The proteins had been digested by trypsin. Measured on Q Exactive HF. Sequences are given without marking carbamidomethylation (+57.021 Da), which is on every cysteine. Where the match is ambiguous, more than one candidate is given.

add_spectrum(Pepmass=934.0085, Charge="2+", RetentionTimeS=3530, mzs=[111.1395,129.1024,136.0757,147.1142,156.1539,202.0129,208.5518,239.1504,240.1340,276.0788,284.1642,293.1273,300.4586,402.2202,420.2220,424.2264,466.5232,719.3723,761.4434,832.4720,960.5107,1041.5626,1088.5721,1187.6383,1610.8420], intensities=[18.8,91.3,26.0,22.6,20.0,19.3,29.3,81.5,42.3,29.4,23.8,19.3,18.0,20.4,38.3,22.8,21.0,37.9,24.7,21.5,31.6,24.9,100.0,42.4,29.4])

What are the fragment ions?
129.1024: y1-18, 136.0757: Imm-Y, 147.1142: y1, 239.1504: b2-18, 240.1340: b2-17, 420.2220: b3, 719.3723: y6, 960.5107: y9, 1088.5721: y11, 1187.6383: y12, 1610.8420: y15

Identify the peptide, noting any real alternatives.
QKYFLVGAGAIGCELLK
Reliability: near certain

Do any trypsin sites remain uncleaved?
The peptide has 1, after K2.

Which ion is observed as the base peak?
m/z 1088.5721 is assigned as y11, that is, the last 11 residues (GAGAIGCELLK), charge 1+.

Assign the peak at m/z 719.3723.
Assignment for m/z 719.3723: y6, i.e. the last 6 residues (GCELLK), charge 1+.